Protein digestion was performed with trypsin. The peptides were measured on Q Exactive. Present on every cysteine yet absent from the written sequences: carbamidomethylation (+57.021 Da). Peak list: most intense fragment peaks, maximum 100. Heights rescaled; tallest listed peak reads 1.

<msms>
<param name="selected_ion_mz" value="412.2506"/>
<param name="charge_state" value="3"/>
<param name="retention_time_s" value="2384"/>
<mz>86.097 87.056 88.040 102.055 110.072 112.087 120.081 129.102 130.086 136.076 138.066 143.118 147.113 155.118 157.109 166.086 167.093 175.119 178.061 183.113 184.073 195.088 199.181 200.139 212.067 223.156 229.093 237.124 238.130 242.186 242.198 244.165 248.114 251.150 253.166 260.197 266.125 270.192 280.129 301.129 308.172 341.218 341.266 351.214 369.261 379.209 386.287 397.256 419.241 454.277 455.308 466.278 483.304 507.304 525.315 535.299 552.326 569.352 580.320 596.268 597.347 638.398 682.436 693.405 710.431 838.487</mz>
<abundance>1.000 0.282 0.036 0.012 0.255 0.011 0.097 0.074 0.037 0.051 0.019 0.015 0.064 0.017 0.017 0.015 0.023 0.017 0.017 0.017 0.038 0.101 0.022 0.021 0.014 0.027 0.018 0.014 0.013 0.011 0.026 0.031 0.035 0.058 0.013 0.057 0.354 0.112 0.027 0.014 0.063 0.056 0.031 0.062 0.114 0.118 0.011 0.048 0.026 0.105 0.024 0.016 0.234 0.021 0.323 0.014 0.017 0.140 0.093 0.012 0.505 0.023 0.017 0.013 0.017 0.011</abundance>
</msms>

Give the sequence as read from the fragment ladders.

A neutral mass of 1233.730 Da follows from the precursor at m/z 412.2506 with charge 3+.

y series, read from the C-terminus, beginning at water plus a proton (19.018):
y1 147.113: +128.095 = K
y2 260.197: +113.084 = L/I
y3 397.256: +137.059 = H
y4 454.277: +57.021 = G
y5 525.315: +71.038 = A
y6 638.398: +113.083 = L/I
Step from the last y ion to MH+: 596.34 = residues not identified by this step

Here is the b series, read from the N-terminus and starting from a proton (1.007):
b2 270.192: +269.185 = a mass that would fit L/I + R
b3 369.261: +99.069 = V
b4 483.304: +114.043 = N
b5 597.347: +114.043 = N
b6 710.431: +113.084 = L/I
b(n) 838.487: +128.056 = a mass that would fit Q, or A + G
Going from the last b ion to the whole peptide (MH+ minus water): 378.24 = residues not identified by this step

From these steps alone: [269.185 Da]VNNLAGHLK. L = Leu or Ile.

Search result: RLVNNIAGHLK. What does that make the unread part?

269.185: RL, 269.185 by calculation
Whole peptide: calculated 1233.731 Da, measured 1233.730.

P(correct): 99%
Labelled peaks:
m/z 147.113: y1 +K
m/z 260.197: y2 +L
m/z 397.256: y3 +H
m/z 454.277: y4 +G
m/z 525.315: y5 +A
m/z 638.398: y6 +I
m/z 270.192: b2 +RL
m/z 369.261: b3 +V
m/z 483.304: b4 +N
m/z 597.347: b5 +N
m/z 710.431: b6 +I
m/z 838.487: b8 +AG
m/z 129.102: y1-H2O
m/z 130.086: y1-NH3
m/z 242.186: y2-H2O
m/z 253.166: b2-NH3
m/z 466.278: b4-NH3
m/z 580.320: b5-NH3
m/z 693.405: b6-NH3
m/z 242.198: a2
m/z 341.266: a3
m/z 455.308: a4
m/z 569.352: a5
m/z 682.436: a6
m/z 167.093: internal-GH-CO
m/z 195.088: internal-GH
m/z 223.156: internal-HL-CO
m/z 229.093: internal-NN
m/z 251.150: internal-HL
m/z 266.125: internal-AGH
m/z 308.172: internal-GHL
m/z 379.209: internal-IAGH
m/z 86.097: immonium L/I
m/z 87.056: immonium N
m/z 110.072: immonium H
m/z 112.087: immonium R-NH3